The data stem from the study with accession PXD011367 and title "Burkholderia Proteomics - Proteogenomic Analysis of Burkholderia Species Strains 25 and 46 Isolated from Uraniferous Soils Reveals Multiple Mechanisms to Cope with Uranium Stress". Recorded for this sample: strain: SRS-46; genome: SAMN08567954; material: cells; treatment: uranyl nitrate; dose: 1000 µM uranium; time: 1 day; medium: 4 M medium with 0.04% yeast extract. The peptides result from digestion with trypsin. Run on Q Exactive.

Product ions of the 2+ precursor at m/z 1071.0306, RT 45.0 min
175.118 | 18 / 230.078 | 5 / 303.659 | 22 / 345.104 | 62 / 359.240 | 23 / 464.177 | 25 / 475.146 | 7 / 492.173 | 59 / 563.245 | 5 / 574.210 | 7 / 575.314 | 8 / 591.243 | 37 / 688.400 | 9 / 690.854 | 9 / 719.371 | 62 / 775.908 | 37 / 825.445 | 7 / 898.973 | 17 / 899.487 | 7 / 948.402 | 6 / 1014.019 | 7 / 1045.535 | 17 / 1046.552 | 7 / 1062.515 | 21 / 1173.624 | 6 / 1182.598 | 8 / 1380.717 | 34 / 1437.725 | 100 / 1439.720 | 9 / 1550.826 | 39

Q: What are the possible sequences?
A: {"DNDFVIGPTHEEVITDIAR": 0.99}

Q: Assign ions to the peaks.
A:
mz,ion
175.118,y1
230.078,b2
345.104,b3
359.240,y3
464.177,a4
475.146,b4-NH3
492.173,b4
563.245,a5
574.210,b5-NH3
575.314,y5
591.243,b5
688.400,y6
690.854,y12++
719.371,y13++
775.908,y14++
825.445,y15++
898.973,y16++
899.487,y8-NH3
1045.535,y9
1062.515,parent-NH3++
1182.598,y10
1380.717,y12
1437.725,y13
1550.826,y14

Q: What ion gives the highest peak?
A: The annotation at m/z 1437.725 is y13, which stands for the last 13 residues (GPTHEEVITDIAR), charge 1+.